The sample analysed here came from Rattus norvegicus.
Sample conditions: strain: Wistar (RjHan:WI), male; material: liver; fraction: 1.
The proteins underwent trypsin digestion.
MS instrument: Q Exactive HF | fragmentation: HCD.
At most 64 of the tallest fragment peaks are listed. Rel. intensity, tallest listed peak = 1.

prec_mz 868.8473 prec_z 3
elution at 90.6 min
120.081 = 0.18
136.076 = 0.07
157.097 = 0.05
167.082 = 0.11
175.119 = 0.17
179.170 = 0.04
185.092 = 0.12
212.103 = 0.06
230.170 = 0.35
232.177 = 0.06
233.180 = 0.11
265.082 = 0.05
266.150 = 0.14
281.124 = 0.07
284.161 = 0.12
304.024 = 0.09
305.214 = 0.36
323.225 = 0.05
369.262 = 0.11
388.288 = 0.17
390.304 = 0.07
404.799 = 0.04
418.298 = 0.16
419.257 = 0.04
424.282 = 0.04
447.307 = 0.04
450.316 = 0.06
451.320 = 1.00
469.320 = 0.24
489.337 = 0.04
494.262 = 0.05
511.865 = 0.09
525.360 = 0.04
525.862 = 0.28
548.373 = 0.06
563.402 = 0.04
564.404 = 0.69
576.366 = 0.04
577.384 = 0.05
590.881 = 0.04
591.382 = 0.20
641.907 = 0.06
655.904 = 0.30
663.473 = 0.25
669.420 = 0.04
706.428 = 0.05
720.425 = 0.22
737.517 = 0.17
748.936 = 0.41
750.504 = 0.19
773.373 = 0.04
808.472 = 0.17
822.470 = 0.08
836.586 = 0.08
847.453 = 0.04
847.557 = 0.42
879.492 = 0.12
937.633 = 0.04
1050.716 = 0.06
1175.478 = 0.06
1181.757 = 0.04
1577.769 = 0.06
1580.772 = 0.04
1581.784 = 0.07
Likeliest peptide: (+304.21)-K(+304.21)VTLMEEGFNPSVIK(+304.21)
Estimated confidence: 0.99
Elemental formula: C100[13C]21H201N21[15N]6O32S; Monoisotopic mass: 2603.5178 Da; Precursor mass error: +0.9 ppm; Share of listed intensity explained: 69%; Backbone bonds with an ion: 14 of 14
Peak identities:
- 451.320: y1 +K(+304.21)
- 564.404: y2 +I
- 663.473: y3 +V
- 750.504: y4 +S
- 847.557: y5 +P
- 424.282: y5++
- 737.517: b1 +(+304.21)-K(+304.21)
- 369.262: b1++
- 836.586: b2 +V
- 937.633: b3 +T
- 469.320: b3++
- 1050.716: b4 +L
- 525.862: b4++
- 1181.757: b5 +M
- 591.382: b5++
- 655.904: b6++ +E
- 720.425: b7++ +E
- 748.936: b8++ +G
- 822.470: b9++ +F
- 879.492: b10++ +N
- 157.097: PS-CO internal
- 167.082: PS-H2O internal
- 185.092: PS internal
- 212.103: NP internal
- 266.150: PSV-H2O internal
- 284.161: PSV internal
- 120.081: imm(F)
- 305.214: tag ion